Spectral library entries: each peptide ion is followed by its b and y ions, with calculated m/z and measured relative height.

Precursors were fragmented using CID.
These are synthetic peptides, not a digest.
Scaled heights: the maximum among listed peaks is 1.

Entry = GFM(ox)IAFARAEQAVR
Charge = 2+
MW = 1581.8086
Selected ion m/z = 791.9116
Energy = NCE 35
274.1874 0.03 (y2)
345.2245 0.05 (y3)
352.1326 0.08 (b3)
415.2356 0.03 (y7^2)
450.7541 0.01 (y8^2)
465.2166 0.03 (b4)
473.2831 1.00 (y4)
491.2524 0.04 (b9^2)
524.2883 0.05 (y9^2)
536.2537 0.08 (b5)
555.7737 0.01 (b10^2)
559.8069 0.06 (y10^2)
602.3256 0.14 (y5)
616.3489 0.28 (y11^2)
619.8030 0.09 (b11^2)
655.3215 0.14 (b12^2)
673.3628 0.43 (y6)
683.3221 0.08 (b6)
689.8666 0.05 (y12^2)
754.3593 0.04 (b7)
763.4008 0.03 (y13^2)
829.4639 0.04 (y7)
900.5010 0.07 (y8)
910.4604 0.10 (b8)
981.4975 0.06 (b9)
1047.5695 0.31 (y9)
1110.5400 0.64 (b10)
1118.6066 0.03 (y10)
1231.6906 0.01 (y11)
1238.5986 0.08 (b11)
1309.6357 0.13 (b12)
1378.7260 0.01 (y12)
1408.7042 0.42 (b13)
1525.7944 0.01 (y13)

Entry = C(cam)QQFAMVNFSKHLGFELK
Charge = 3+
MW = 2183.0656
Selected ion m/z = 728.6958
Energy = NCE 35
260.1969 0.13 (y2)
289.0965 0.16 (b2)
297.1683 0.04 (y5^2)
389.2395 0.05 (y3)
417.1551 0.13 (b3)
422.2398 0.12 (y7^2)
486.2873 0.03 (y8^2)
536.3079 0.05 (y4)
564.2235 0.10 (b4)
593.3293 0.14 (y5)
603.3375 0.21 (y10^2)
635.2606 0.19 (b5)
660.3589 0.15 (y11^2)
671.3076 0.09 (b11^2)
706.4134 0.13 (y6)
766.3011 0.09 (b6)
775.4134 0.30 (y13^2)
796.3790 0.09 (b13^2)
810.9319 0.52 (y14^2)
824.8898 0.10 (b14^2)
843.4723 0.25 (y7)
865.3695 0.06 (b7)
884.4662 0.93 (y15^2)
898.4240 0.10 (b15^2)
948.4955 1.00 (y16^2)
962.9453 0.36 (b16^2)
971.5673 0.08 (y8)
979.4124 0.12 (b8)
1012.5248 0.07 (y17^2)
1019.4873 0.07 (b17^2)
1058.5994 0.07 (y9)
1126.4808 0.03 (b9)
1205.6677 0.03 (y10)
1213.5128 0.13 (b10)
1319.7107 0.01 (y11)

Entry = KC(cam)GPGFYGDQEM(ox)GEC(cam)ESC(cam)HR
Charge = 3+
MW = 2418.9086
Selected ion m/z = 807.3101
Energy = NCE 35
236.6079 0.01 (y3^2)
280.1239 0.01 (y4^2)
289.1329 0.08 (b2)
312.1779 0.13 (y2)
346.1544 0.03 (b3)
424.6605 0.22 (y6^2)
434.1945 0.02 (b8^2)
443.2071 0.02 (b4)
472.2085 0.20 (y3)
489.1818 0.03 (y7^2)
500.2286 0.12 (b5)
517.6926 0.23 (y8^2)
555.7373 0.02 (b10^2)
559.2405 0.69 (y4)
591.2103 0.36 (y9^2)
620.2586 0.11 (b11^2)
647.2970 0.36 (b6)
655.7316 0.48 (y10^2)
688.2831 0.38 (y5)
719.7609 0.48 (y11^2)
722.2870 0.08 (b13^2)
777.2743 0.36 (y12^2)
810.3604 0.05 (b7)
848.3138 0.64 (y6)
866.8237 0.03 (b15^2)
867.3818 0.11 (b8)
887.3167 0.49 (y14^2)
931.3449 0.06 (b16^2)
960.8509 0.16 (y15^2)
974.8610 0.04 (b17^2)
977.3564 0.23 (y7)
982.4088 0.72 (b9)
1034.3778 1.00 (y8)
1110.4673 0.21 (b10)
1123.4058 0.19 (b19^2)
1181.4132 0.16 (y9)
1239.5099 0.37 (b11)
1310.4558 0.08 (y10)
1386.5453 0.18 (b12)
1438.5144 0.12 (y11)
1443.5668 0.02 (b13)
1553.5414 0.02 (y12)
1572.6094 0.07 (b14)
1610.5629 0.02 (y13)
1861.6826 0.01 (b16)

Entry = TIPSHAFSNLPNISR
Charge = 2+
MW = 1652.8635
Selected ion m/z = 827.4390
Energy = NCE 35
262.1510 0.01 (y2)
312.1918 0.01 (b3)
375.2350 0.01 (y3)
399.2238 0.01 (b4)
407.2325 0.01 (y7^2)
478.2352 0.01 (b9^2)
489.2780 0.01 (y4)
524.2827 0.01 (y9^2)
534.7773 0.03 (b10^2)
536.2827 0.01 (b5)
583.3036 0.01 (b11^2)
586.3307 0.11 (y5)
607.3198 0.03 (b6)
628.3307 0.08 (y11^2)
640.3251 0.01 (b12^2)
699.4148 0.03 (y6)
720.3731 1.00 (y13^2)
740.3832 0.01 (b14^2)
754.3882 0.01 (b7)
776.9152 0.01 (y14^2)
813.4577 0.02 (y7)
841.4203 0.01 (b8)
900.4897 0.05 (y8)
955.4632 0.01 (b9)
1047.5582 0.09 (y9)
1068.5472 0.15 (b10)
1118.5953 0.07 (y10)
1165.6000 0.01 (b11)
1255.6542 0.01 (y11)
1279.6429 0.01 (b12)
1342.6863 0.01 (y12)
1392.7271 0.01 (b13)
1439.7390 0.03 (y13)
1479.7590 0.01 (b14)

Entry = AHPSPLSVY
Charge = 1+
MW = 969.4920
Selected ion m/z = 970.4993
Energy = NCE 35
281.1496 0.01 (y2)
306.1561 0.01 (b3)
368.1816 0.01 (y3)
393.1881 0.06 (b4)
481.2657 0.01 (y4)
490.2408 0.01 (b5)
578.3184 0.42 (y5)
603.3250 0.06 (b6)
665.3505 0.02 (y6)
690.3569 0.06 (b7)
762.4033 1.00 (y7)
789.4254 0.52 (b8)
899.4622 0.02 (y8)

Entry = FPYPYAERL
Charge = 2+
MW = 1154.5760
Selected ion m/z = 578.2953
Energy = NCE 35
245.1284 0.14 (b2)
288.2030 0.02 (y2)
326.1767 0.02 (y5^2)
374.7030 0.17 (y6^2)
408.1918 0.24 (b3)
417.2456 0.02 (y3)
456.2347 0.55 (y7^2)
488.2827 0.06 (y4)
504.7611 0.22 (y8^2)
505.2445 0.22 (b4)
512.7480 0.03 (b8^2)
651.3461 0.11 (y5)
668.3079 0.01 (b5)
739.3450 0.01 (b6)
748.3988 1.00 (y6)
868.3876 0.01 (b7)
911.4622 0.28 (y7)
1008.5149 0.02 (y8)
1024.4886 0.01 (b8)

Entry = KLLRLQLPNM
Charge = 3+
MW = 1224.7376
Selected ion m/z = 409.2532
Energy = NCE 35
150.0583 0.11 (y1)
178.1388 0.01 (b3^2)
242.1863 0.01 (b2)
256.1894 0.01 (b4^2)
264.1013 0.01 (y2)
312.7314 0.01 (b5^2)
355.2704 0.01 (b3)
361.1540 0.03 (y3)
376.7607 0.03 (b6^2)
433.3027 0.59 (b7^2)
436.2446 0.01 (y7^2)
474.2381 0.01 (y4)
481.8291 0.06 (b8^2)
492.7866 0.01 (y8^2)
511.3715 0.01 (b4)
538.8506 1.00 (b9^2)
549.3286 0.01 (y9^2)
602.2966 0.01 (y5)
624.4556 0.01 (b5)
752.5141 0.01 (b6)
865.5982 0.01 (b7)

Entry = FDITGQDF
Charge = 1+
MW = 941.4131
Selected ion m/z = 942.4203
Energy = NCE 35
263.1026 0.01 (b2)
281.1132 0.01 (y2)
376.1867 0.03 (b3)
409.1718 0.04 (y3)
466.1932 0.09 (y4)
477.2344 0.15 (b4)
534.2559 0.09 (b5)
567.2409 0.39 (y5)
662.3144 0.47 (b6)
680.3250 0.20 (y6)
777.3414 1.00 (b7)
795.3519 0.03 (y7)

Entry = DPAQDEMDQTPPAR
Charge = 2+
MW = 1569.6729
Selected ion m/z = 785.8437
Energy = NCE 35
213.0870 0.01 (b2)
246.1561 0.01 (y2)
284.1241 0.07 (b3)
343.2088 0.05 (y3)
392.7010 0.01 (y7^2)
412.1827 0.09 (b4)
440.2616 1.00 (y4)
458.2213 0.01 (y8^2)
522.7426 0.01 (y9^2)
527.2096 0.06 (b5)
541.3093 0.24 (y5)
580.2560 0.01 (y10^2)
644.2853 0.05 (y11^2)
656.2522 0.10 (b6)
669.3679 0.16 (y6)
679.8039 0.07 (y12^2)
728.3303 0.07 (y13^2)
787.2927 0.01 (b7)
902.3196 0.10 (b8)
915.4353 0.16 (y8)
1030.3782 0.14 (b9)
1044.4779 0.11 (y9)
1131.4259 0.72 (b10)
1159.5048 0.27 (y10)
1228.4786 0.02 (b11)
1287.5634 0.07 (y11)
1325.5314 0.01 (b12)
1358.6005 0.02 (y12)
1396.5685 0.10 (b13)

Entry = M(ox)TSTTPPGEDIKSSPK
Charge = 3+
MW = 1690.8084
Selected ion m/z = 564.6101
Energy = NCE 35
166.1024 0.01 (y3^2)
244.1656 0.01 (y2)
249.0903 0.21 (b2)
330.2080 0.08 (y6^2)
331.1976 0.02 (y3)
336.1224 0.04 (b3)
387.7214 0.03 (y7^2)
418.2296 0.04 (y4)
437.1701 0.02 (b4)
480.7535 0.01 (y9^2)
529.2798 0.06 (y10^2)
538.2177 0.13 (b5)
577.8062 1.00 (y11^2)
628.3301 0.34 (y12^2)
635.2705 0.01 (b6)
659.4086 0.02 (y6)
678.8539 0.46 (y13^2)
681.3163 0.01 (b13^2)
722.3699 0.92 (y14^2)
724.8323 0.02 (b14^2)
732.3232 0.01 (b7)
772.8937 0.20 (y15^2)
773.3587 0.20 (b15^2)
774.4356 0.02 (y7)
789.3447 0.01 (b8)
903.4782 0.01 (y8)
918.3873 0.01 (b9)
960.4996 0.01 (y9)
1033.4143 0.01 (b10)
1057.5524 0.02 (y10)
1154.6052 0.01 (y11)
1448.6573 0.01 (b14)

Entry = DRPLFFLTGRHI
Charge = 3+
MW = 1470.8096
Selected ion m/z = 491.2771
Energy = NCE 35
185.0977 0.03 (b3^2)
213.1346 0.02 (y3^2)
241.6397 0.02 (b4^2)
241.6453 0.02 (y4^2)
269.1608 0.02 (y2)
272.1353 0.02 (b2)
292.1692 0.19 (y5^2)
315.1739 0.04 (b5^2)
348.7112 0.31 (y6^2)
369.1881 0.02 (b3)
388.7081 0.29 (b6^2)
422.2454 0.17 (y7^2)
425.2619 0.13 (y3)
445.2502 0.28 (b7^2)
482.2722 0.77 (b4)
482.2834 0.77 (y4)
495.7740 0.01 (b8^2)
495.7796 0.01 (y8^2)
524.2847 0.01 (b9^2)
552.3217 0.02 (y9^2)
583.3311 1.00 (y5)
602.3353 0.07 (b10^2)
629.3406 0.50 (b5)
670.8647 0.49 (b11^2)
678.8986 0.07 (y11^2)
696.4152 0.32 (y6)
776.4090 0.57 (b6)
843.4835 0.05 (y7)
889.4930 0.10 (b7)
990.5407 0.01 (b8)
990.5519 0.01 (y8)
1047.5621 0.01 (b9)

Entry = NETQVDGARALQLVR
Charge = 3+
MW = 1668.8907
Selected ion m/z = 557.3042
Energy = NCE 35
175.1190 0.01 (y1)
194.1394 0.01 (y3^2)
244.0928 0.10 (b2)
258.1686 0.01 (y4^2)
274.1874 0.01 (y2)
314.7107 0.01 (y5^2)
345.1405 0.03 (b3)
350.2292 0.01 (y6^2)
387.2714 0.01 (y3)
428.2798 0.02 (y7^2)
463.7983 0.02 (y8^2)
473.1991 0.02 (b4)
486.2307 0.01 (b9^2)
492.3091 0.08 (y9^2)
515.3300 0.03 (y4)
521.7493 0.02 (b10^2)
549.8226 0.13 (y10^2)
572.2675 0.02 (b5)
578.2913 0.01 (b11^2)
599.3568 0.18 (y11^2)
628.4141 0.01 (y5)
642.3206 0.01 (b12^2)
663.3860 0.32 (y12^2)
687.2944 0.01 (b6)
698.8626 0.01 (b13^2)
699.4512 0.01 (y6)
713.9099 1.00 (y13^2)
744.3159 0.01 (b7)
748.3968 0.01 (b14^2)
778.4312 0.04 (y14^2)
815.3530 0.01 (b8)
855.5523 0.01 (y7)
971.4541 0.01 (b9)
983.6109 0.01 (y9)
1042.4912 0.01 (b10)
1197.7062 0.01 (y11)

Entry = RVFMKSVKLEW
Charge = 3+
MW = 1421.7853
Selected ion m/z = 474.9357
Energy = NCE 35
202.1263 0.01 (b3^2)
205.0972 0.27 (y1)
256.1768 0.02 (b2)
288.1630 0.21 (y4^2)
331.6940 0.04 (b5^2)
334.1397 0.02 (y2)
375.2100 0.11 (b6^2)
381.2133 0.08 (y6^2)
403.2452 0.13 (b3)
424.7442 0.06 (b7^2)
445.2607 0.07 (y7^2)
447.2238 0.12 (y3)
488.7917 0.08 (b8^2)
534.2857 0.46 (b4)
545.3337 0.12 (b9^2)
575.3188 0.15 (y4)
584.3152 0.01 (y9^2)
609.8550 1.00 (b10^2)
662.3807 0.27 (b5)
674.3872 0.13 (y5)
749.4127 0.01 (b6)
761.4192 0.30 (y6)
848.4811 0.02 (b7)
889.5142 0.02 (y7)
976.5760 0.01 (b8)
1020.5547 0.01 (y8)